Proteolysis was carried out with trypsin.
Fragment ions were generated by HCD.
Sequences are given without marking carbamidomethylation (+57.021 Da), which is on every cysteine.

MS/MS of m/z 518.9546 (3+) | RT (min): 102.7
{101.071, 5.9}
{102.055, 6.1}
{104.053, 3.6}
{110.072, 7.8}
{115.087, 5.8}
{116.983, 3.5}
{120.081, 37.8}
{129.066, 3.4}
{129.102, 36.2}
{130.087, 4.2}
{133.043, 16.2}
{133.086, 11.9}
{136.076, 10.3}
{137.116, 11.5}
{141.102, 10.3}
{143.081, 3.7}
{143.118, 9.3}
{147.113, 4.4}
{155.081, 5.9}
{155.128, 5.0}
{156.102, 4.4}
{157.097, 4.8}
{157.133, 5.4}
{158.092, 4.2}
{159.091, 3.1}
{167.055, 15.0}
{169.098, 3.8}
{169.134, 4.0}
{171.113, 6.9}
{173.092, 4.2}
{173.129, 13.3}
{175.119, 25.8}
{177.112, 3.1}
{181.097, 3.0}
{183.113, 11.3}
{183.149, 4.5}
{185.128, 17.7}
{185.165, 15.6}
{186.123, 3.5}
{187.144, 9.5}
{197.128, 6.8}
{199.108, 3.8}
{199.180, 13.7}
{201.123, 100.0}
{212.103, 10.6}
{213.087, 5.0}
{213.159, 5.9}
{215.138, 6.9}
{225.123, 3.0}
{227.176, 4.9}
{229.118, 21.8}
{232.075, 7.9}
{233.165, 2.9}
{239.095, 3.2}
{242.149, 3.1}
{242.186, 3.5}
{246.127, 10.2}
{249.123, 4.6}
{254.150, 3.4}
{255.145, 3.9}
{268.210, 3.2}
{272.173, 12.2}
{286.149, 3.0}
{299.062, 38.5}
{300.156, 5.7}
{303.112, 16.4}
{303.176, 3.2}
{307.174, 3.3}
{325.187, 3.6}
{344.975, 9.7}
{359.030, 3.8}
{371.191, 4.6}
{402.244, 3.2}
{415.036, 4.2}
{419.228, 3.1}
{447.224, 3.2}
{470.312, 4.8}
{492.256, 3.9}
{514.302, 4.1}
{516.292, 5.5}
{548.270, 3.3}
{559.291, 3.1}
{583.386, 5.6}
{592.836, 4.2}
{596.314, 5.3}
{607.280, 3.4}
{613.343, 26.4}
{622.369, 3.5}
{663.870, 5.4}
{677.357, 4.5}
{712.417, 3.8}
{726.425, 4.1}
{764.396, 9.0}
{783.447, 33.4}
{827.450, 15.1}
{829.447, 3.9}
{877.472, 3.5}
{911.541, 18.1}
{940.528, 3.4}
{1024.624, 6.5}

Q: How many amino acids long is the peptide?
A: Residue count: 14.

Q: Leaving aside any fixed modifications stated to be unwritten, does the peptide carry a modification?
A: No modifications to list.

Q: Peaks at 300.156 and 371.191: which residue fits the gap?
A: With a residue mass of 71.037, alanine (A) matches the gap of 71.035.

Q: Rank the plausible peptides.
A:
1. DLAACIKGLPNVQR (secure, 99%)

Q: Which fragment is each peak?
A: 175.119 = y1; 303.176 = y2; 402.244 = y3; 516.292 = y4; 613.343 = y5; 307.174 = y5++; 726.425 = y6; 783.447 = y7; 911.541 = y8; 1024.624 = y9; 592.836 = y10++; 663.870 = y12++; 229.118 = b2; 300.156 = b3; 371.191 = b4; 158.092 = y1-NH3; 286.149 = y2-NH3; 596.314 = y5-NH3; 201.123 = a2; 303.112 = internal AAC; 325.187 = internal LPN; 101.071 = Imm-Q; 133.043 = Imm-C(cam)

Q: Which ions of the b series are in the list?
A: b2, b3 and b4.

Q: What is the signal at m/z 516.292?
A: The ion y4 accounts for m/z 516.292: the last 4 residues (NVQR), charge 1+.

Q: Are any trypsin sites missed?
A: Yes, 1; the enzyme did not cut after K7.